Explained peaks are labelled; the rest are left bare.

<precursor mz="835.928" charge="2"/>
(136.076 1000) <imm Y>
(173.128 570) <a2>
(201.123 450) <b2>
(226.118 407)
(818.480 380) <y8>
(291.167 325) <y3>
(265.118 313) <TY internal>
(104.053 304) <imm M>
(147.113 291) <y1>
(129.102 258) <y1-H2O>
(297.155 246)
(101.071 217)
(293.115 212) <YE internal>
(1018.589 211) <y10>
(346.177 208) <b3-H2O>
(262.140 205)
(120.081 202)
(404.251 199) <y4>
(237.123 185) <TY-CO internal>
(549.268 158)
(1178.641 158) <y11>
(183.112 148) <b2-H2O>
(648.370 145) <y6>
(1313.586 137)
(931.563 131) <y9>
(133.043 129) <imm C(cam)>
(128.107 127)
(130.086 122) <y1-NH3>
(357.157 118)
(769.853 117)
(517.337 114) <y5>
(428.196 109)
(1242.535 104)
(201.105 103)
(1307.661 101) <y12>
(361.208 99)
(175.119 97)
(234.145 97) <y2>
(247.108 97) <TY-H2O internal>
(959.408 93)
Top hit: VTYEC(cam)SLGLMLLGSK
Conf.: very strong, 99%
Close rivals: none in contention
Monoisotopic mass: 1669.8419 Da
Explained intensity: 71%
Protein's organism: Salmo salar
Order not fixed by the main ion series: V1-T2, G8-L9
Another precursor seems to contribute: MPQASFQEMAGMVDK, 2+, precursor 835.37. Ions: y2 262.140, b3 357.157, y3 361.208, b4 428.196, y5 549.268, y12 1313.586

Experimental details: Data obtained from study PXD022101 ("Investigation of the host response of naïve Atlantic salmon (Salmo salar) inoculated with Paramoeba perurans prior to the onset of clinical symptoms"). The sample originates from Salmo salar. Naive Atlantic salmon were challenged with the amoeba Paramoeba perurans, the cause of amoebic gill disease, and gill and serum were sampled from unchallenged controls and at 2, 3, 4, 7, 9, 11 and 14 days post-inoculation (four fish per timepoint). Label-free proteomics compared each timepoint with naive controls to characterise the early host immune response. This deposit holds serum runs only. The protease here was trypsin. Recorded with HCD fragmentation (instrument: Q Exactive).